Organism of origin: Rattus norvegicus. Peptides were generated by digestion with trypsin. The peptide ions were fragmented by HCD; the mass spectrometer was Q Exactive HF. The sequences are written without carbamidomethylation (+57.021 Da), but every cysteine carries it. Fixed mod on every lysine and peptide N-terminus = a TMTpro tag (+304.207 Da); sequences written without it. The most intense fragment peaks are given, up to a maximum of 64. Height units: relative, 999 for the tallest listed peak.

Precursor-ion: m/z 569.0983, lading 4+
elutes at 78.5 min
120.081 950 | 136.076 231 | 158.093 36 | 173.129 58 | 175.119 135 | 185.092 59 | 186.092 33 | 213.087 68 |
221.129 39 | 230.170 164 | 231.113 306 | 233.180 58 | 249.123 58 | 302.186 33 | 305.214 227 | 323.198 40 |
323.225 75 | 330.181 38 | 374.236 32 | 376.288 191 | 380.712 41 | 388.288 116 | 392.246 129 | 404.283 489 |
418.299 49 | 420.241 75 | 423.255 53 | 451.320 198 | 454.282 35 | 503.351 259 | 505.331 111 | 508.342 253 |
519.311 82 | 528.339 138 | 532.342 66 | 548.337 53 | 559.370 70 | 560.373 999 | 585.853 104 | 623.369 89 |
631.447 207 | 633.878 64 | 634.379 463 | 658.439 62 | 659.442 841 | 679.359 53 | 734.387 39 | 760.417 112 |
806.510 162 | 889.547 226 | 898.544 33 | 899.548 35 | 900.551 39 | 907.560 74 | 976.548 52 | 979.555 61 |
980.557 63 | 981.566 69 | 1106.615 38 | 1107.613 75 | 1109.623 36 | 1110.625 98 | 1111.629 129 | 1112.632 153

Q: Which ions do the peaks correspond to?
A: 451.320 -> y1; 508.342 -> y2; 623.369 -> y3; 528.339 -> y4²⁺; 585.853 -> y5²⁺; 634.379 -> y6²⁺; 423.255 -> y6³⁺; 404.283 -> b1; 503.351 -> b2; 560.373 -> b3; 659.442 -> b4; 806.510 -> b5; 907.560 -> b6; 889.547 -> b6-H2O; 376.288 -> a1; 631.447 -> a4; 185.092 -> int PD-CO; 213.087 -> int PD; 221.129 -> int FT-CO; 231.113 -> int FT-H2O; 249.123 -> int FT; 548.337 -> int DK; 760.417 -> int PDKD; 120.081 -> imm(F); 305.214 -> whole tag

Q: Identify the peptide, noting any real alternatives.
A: VVGVFTVPDKDGK (confident, 99%)

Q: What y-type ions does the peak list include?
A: y1, y2, y3, y4, y5 and y6.

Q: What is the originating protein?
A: 10-formyltetrahydrofolate dehydrogenase (Aldh1l2, A0A8I5ZRH3), residues 48 to 60; it is shared, with other genes numbering 1.

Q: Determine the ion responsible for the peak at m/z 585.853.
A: m/z 585.853 is y5²⁺: the last 5 residues (DKDGK), charge 2+.

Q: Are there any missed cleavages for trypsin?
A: 1, located after K10.